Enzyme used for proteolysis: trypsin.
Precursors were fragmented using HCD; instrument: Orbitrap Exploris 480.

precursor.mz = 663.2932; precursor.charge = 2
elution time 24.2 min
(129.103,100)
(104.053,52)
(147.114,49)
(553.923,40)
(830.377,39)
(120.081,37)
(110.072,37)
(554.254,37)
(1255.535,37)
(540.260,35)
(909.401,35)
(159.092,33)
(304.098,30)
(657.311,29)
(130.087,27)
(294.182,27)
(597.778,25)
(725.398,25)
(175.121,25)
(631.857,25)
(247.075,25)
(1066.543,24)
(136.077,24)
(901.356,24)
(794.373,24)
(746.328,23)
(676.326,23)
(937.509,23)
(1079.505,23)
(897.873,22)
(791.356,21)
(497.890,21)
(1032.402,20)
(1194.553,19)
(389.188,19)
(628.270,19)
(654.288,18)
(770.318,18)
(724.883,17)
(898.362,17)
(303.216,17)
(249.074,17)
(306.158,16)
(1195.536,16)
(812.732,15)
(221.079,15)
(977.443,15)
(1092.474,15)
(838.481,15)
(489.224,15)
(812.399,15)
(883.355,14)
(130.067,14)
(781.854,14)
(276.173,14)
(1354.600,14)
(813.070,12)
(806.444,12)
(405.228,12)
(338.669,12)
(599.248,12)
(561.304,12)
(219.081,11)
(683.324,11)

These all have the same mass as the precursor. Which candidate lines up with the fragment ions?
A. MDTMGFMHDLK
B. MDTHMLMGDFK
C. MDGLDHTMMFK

Choice C (MDGLDHTMMFK). Series b and y, matched ions: 5 for A, 7 for B and 13 for C.

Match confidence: secure, 99%
Ions assigned:
  104.053 imm M
  110.072 imm H
  120.081 imm F
  129.103 y1-H2O
  130.087 y1-NH3
  147.114 y1
  219.081 a2
  247.075 b2
  276.173 y2-H2O
  294.182 y2
  304.098 b3
  540.260 y9 2+
  597.778 y10 2+
  654.288 parent-H2O 2+
  657.311 y5
  770.318 b7
  794.373 y6
  883.355 b8-H2O
  901.356 b8
  909.401 y7
  1032.402 b9
  1079.505 y9